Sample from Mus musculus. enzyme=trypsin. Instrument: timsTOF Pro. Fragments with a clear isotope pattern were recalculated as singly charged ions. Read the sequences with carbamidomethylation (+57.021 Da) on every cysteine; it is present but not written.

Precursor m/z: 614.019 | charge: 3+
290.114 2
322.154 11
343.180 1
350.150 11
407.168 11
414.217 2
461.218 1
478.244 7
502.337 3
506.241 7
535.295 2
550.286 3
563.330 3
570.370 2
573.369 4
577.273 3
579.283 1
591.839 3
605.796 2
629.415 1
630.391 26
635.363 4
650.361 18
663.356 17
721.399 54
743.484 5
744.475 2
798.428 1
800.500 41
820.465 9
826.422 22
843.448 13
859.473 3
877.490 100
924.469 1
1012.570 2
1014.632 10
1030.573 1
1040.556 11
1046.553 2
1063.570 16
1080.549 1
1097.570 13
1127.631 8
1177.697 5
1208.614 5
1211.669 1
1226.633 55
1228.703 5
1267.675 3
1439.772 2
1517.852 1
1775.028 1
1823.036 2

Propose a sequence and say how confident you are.
* NHGIAGLYK[+86.0368]GLGATLLR [high, 90%]

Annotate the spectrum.
502.337  y4
573.369  y5
630.391  y6
635.363  a7
663.356  b7
743.484  y7
798.428  a8
800.500  y8
826.422  b8
1014.632  y9
1040.556  b9
1080.549  b10-NH3
1097.570  b10
1177.697  y10
1267.675  b12
1439.772  b14

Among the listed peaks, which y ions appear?
y4, y5, y6, y7, y8, y9 and y10.

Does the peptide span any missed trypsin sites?
Count: 0.